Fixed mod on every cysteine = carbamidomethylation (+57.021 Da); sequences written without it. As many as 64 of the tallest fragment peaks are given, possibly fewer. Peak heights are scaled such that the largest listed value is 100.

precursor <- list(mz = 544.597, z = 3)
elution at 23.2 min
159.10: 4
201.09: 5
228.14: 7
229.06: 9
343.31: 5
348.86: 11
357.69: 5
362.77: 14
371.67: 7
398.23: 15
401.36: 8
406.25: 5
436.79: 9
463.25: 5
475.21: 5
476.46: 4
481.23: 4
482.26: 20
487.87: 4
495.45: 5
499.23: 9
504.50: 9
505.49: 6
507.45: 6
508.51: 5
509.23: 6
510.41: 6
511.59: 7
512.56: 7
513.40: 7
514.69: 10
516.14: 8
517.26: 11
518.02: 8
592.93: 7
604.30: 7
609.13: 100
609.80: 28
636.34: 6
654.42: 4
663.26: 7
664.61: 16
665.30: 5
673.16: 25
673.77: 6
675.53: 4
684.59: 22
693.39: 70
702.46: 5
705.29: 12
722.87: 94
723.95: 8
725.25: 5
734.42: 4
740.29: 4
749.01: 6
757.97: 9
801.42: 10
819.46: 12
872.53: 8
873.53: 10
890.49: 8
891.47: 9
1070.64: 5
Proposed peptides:
1) VENSNPTANTEQTVK 99%
PTMs: none
Monoisotopic mass: 1630.7798 Da
Explained intensity: 27%
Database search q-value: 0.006
Matched peaks:
a2	201.09
y2-H2O	228.14
b2	229.06
b3	343.31
b7-H2O^2	362.77
b7^2	371.67
b8-H2O^2	398.23
y8-H2O^2	436.79
y4	475.21
b10^2	514.69
y5	604.30
y13-H2O^2 or b13^2	693.39
y13^2	702.46
y6	705.29
y14-H2O^2	757.97
y7	819.46
y8	890.49

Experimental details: Species listed for the study: Mus musculus and Rattus norvegicus. The sample: method: Orbitrap Elite, nanoLC-MS/MS, CID top-10, positive; genotype: wild type; treatment: affinity purification with anti-His-tag antibody. Peptides were generated by digestion with trypsin. These are CID spectra. Fragment masses are of low resolution, good to about 0.5 m/z.